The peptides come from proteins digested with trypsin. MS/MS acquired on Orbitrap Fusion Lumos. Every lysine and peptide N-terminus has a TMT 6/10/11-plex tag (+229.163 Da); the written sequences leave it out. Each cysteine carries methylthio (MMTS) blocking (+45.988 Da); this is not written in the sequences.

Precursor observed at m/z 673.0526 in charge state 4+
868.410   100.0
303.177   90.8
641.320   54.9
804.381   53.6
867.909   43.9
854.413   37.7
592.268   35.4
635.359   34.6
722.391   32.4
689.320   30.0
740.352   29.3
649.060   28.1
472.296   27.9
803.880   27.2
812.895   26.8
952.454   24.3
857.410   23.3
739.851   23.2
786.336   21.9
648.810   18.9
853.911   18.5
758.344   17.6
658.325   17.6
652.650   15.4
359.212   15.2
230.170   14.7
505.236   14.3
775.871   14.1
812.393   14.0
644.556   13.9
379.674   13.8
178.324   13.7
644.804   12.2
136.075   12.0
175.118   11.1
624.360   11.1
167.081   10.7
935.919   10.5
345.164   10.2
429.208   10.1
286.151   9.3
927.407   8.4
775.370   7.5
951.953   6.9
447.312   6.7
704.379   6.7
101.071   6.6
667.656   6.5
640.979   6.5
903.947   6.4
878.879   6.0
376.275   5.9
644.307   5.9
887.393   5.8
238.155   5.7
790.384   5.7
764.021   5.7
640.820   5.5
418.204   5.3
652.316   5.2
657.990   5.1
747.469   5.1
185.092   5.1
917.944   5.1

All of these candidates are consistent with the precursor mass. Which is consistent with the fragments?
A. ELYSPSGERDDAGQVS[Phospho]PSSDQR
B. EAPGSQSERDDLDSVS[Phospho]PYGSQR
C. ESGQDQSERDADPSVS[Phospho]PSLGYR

A, sequence ELYSPSGERDDAGQVS[Phospho]PSSDQR.

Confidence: near certain, 99%
Assignments: immonium Q at 101.071; immonium Y at 136.075; int. SP-18 at 167.081; y(1) at 175.118; int. SP at 185.092; tag ion at 230.170; y(2)-17 at 286.151; y(2) at 303.177; y(6)(2+) at 345.164; b(1) at 359.212; y(7)-98(2+) at 379.674; y(3) at 418.204; y(8)-98(2+) at 429.208; b(2) at 472.296; y(4) at 505.236; y(5) at 592.268; b(3) at 635.359; y(6) at 689.320; b(4)-18 at 704.379; b(4) at 722.391; b(11)(2+) at 739.851; b(11)(2+) 13C at 740.352; y(7)-98 at 758.344; b(12)(2+) at 775.370; b(13)(2+) at 803.880; y(8)-98 at 857.410; b(14)(2+) at 867.909; b(16)-98(2+) at 951.953